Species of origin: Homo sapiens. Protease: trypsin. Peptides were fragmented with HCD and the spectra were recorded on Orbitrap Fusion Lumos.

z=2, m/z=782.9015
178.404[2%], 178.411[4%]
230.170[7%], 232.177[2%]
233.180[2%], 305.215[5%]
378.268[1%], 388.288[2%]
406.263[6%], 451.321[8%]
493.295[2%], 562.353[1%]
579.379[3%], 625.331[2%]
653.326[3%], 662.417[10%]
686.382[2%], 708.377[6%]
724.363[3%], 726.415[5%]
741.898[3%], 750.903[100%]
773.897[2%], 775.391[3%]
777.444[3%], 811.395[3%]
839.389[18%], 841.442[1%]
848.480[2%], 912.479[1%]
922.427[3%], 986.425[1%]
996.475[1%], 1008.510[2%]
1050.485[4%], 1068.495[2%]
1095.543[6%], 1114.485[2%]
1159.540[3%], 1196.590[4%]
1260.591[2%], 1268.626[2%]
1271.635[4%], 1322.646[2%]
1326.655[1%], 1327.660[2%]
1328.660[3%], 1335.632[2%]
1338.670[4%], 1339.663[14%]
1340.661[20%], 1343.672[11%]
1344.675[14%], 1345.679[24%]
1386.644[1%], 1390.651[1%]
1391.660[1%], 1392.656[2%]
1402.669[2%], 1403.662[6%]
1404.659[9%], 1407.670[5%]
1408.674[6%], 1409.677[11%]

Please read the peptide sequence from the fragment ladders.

The precursor has m/z 782.9015 and charge 2+, which gives a neutral mass of 1563.788 Da.

Reading from the C-terminal end, the y series starts at water plus a proton (19.018):
y1 451.321: +432.303 = K(+304.21)
y2 579.379: +128.058 = Q
y3 726.415: +147.036 = M(+15.99)
y4 841.442: +115.027 = D
y5 912.479: +71.037 = A
y7 1159.540: +247.061 = a gap that could be C(+57.02) + S
Going from the last y ion to the whole peptide (MH+): 405.26 = T with the terminal +304.21

From a start of one proton (1.007), the b ions read from the N-terminal end:
b1 406.263: +405.256 = T with the terminal +304.21
b2 493.295: +87.032 = S
b3 653.326: +160.031 = C(+57.02)
b4 724.363: +71.037 = A
b5 839.389: +115.026 = D
b6 986.425: +147.036 = M(+15.99)
b7 1114.485: +128.060 = Q
Mass difference, last b ion to MH+ minus H2O: 432.30 = K(+304.21)

Match = [TMTpro]-TSC[Carbamidomethyl]ADM[Oxidation]QK[TMTpro], mass (calc.) = 1563.788 Da.

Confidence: 99%
Peak identities: 451.32 y1 | 579.38 y2 | 726.42 y3 | 841.44 y4 | 912.48 y5 | 1159.54 y7 | 406.26 b1 | 493.30 b2 | 653.33 b3 | 724.36 b4 | 839.39 b5 | 986.43 b6 | 1114.49 b7 | 562.35 y2-NH3 | 662.42 y3-CH4SO | 777.44 y4-CH4SO | 848.48 y5-CH4SO | 1008.51 y6-CH4SO | 1095.54 y7-CH4SO | 922.43 b6-CH4SO | 1050.49 b7-CH4SO | 378.27 a1 | 625.33 a3 | 811.40 a5 | 750.90 precursor-CH4SO++ | 773.90 precursor-H2O++ | 305.22 intact tag